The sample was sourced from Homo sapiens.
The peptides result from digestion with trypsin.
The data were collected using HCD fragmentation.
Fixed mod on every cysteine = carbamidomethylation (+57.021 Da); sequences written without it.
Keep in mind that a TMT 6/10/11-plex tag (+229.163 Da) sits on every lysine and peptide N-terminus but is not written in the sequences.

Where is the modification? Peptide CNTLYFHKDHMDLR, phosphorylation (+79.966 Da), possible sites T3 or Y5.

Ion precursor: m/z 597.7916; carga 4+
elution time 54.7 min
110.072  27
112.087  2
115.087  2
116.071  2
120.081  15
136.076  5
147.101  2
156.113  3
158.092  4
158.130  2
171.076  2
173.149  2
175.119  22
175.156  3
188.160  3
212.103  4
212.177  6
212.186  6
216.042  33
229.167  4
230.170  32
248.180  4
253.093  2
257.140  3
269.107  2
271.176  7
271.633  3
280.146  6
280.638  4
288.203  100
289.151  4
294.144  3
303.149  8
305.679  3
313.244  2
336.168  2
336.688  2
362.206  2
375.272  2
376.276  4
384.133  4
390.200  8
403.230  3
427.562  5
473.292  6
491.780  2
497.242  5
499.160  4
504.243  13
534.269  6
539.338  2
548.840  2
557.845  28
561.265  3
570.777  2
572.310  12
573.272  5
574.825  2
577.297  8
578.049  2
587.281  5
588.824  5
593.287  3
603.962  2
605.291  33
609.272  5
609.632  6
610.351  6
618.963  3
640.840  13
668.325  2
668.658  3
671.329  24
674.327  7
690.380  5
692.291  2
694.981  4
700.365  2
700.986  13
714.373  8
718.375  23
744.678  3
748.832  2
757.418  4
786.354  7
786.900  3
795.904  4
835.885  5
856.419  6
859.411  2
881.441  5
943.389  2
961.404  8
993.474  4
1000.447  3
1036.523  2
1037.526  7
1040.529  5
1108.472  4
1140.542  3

Position of the modification: Y5. Written out: CNTLY(ph)FHKDHMDLR. b3 at 605.291, b4 at 718.375 and y10^2 at 835.885 can be matched with the modification on Y5, but not with it on T3.

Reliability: 99%
Ion assignments:
* 175.12 = y1
* 288.20 = y2
* 403.23 = y3
* 534.27 = y4
* 671.33 = y5
* 336.17 = y5^2
* 786.35 = y6
* 572.31 = y7^2
* 640.84 = y8^2
* 427.56 = y8^3
* 714.37 = y9^2
* 835.89 = y10^2
* 390.20 = b1
* 504.24 = b2
* 605.29 = b3
* 718.38 = b4
* 961.40 = b5
* 1108.47 = b6
* 859.41 = b9^2
* 573.27 = b9^3
* 618.96 = b10^3
* 700.99 = b12^3
* 158.09 = y1-NH3
* 271.18 = y2-NH3
* 587.28 = b3-H2O
* 700.37 = b4-H2O
* 943.39 = b5-H2O
* 362.21 = a1
* 577.30 = a3
* 690.38 = a4
* 593.29 = precursor-H2O^4
* 253.09 = internal DH
* 269.11 = internal HM
* 384.13 = internal DHM
* 473.29 = internal KD
* 499.16 = internal DHMD
* 610.35 = internal HKD
* 757.42 = internal FHKD
* 110.07 = imm(H)
* 112.09 = imm(R-NH3)
* 120.08 = imm(F)
* 136.08 = imm(Y)
* 216.04 = imm(Y(ph))
* 230.17 = cleaved tag